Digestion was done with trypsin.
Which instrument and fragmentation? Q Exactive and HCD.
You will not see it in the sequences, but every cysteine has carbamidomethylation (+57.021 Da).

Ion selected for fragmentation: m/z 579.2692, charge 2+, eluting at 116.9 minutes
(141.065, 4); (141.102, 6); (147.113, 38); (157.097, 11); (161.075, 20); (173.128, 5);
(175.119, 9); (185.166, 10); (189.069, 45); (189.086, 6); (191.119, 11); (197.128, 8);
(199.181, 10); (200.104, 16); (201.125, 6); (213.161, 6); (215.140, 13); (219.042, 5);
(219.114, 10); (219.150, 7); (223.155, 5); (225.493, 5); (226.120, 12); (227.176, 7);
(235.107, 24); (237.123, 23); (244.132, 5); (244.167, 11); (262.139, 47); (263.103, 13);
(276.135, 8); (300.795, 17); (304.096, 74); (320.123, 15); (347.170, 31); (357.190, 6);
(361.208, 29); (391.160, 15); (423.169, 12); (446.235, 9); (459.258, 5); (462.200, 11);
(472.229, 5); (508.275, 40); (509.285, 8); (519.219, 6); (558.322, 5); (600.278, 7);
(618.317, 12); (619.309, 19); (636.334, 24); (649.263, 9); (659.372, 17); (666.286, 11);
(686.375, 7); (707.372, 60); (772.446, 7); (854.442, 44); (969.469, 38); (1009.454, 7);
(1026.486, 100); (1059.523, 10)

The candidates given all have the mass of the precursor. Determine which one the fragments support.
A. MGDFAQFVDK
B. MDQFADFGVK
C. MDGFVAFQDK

(A)

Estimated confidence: 0.99
Peaks accounted for: 147.113 y1; 161.075 a2; 189.069 b2; 191.119 internal-FA-CO; 200.104 internal-AQ; 219.114 internal-FA; 235.107 internal-DF-CO; 244.132 y2-H2O; 262.139 y2; 263.103 internal-DF; 276.135 internal-QF; 304.096 b3; 320.123 internal-GDF; 347.170 internal-FAQ; 361.208 y3; 391.160 internal-GDFA; 462.200 internal-DFAQ; 508.275 y4; 619.309 y5-NH3; 636.334 y5; 707.372 y6; 854.442 y7; 969.469 y8; 1009.454 y9-NH3; 1026.486 y9